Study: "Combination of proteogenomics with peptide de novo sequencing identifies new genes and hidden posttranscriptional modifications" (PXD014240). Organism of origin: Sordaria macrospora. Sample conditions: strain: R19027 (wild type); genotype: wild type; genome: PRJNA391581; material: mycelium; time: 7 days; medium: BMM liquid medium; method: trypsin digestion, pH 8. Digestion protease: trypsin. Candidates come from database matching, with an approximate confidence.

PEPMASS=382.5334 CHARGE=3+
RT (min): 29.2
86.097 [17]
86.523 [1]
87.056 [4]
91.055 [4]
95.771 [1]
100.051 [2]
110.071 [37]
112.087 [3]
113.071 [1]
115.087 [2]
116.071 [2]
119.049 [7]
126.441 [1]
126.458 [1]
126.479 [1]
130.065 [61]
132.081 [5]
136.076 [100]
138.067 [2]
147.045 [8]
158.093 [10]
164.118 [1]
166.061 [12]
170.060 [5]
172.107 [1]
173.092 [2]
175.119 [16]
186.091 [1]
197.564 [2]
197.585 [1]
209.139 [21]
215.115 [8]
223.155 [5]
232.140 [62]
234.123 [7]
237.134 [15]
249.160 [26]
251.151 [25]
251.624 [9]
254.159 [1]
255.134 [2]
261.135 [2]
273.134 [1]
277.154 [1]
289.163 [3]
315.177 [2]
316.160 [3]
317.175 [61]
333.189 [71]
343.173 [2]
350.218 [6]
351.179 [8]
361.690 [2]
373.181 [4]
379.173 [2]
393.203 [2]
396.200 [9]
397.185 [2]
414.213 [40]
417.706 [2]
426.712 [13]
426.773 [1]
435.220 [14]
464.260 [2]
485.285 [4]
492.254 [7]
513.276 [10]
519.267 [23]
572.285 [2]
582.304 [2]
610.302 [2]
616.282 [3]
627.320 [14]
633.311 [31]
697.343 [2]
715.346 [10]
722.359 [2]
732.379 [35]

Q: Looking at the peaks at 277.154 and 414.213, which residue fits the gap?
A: gap=137.059; residue=histidine (H); residue mass=137.059

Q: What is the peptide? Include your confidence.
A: YIHVNWTGR (confidence 0.99)

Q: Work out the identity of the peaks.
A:
  86.097 imm L/I
  87.056 imm N
  110.071 imm H
  112.087 imm R-NH3
  136.076 imm Y
  158.093 y1-NH3
  175.119 y1
  209.139 internal HV-CO
  215.115 y2-NH3
  223.155 internal IH-CO
  232.140 y2
  237.134 internal HV
  249.160 a2
  251.151 internal IH
  251.624 y4-NH3++
  277.154 b2
  315.177 y3-H2O
  316.160 y3-NH3
  333.189 y3
  350.218 internal IHV
  351.179 internal HVN
  396.200 b3-H2O
  414.213 b3
  426.712 y7-NH3++
  435.220 y7++
  464.260 internal IHVN
  485.285 a4
  513.276 b4
  519.267 y4
  610.302 b5-NH3
  616.282 y5-NH3
  627.320 b5
  633.311 y5
  715.346 y6-NH3
  732.379 y6

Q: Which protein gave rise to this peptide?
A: 6-phosphogluconate dehydrogenase, decarboxylating (SMACR_02832, A0A8S9A005), residues 473 to 481.

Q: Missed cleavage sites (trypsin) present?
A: None present.

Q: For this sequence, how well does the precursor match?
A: The calculated value is m/z 382.5332, and the resulting error is +0.5 ppm.

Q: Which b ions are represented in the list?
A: b2, b3, b4 and b5.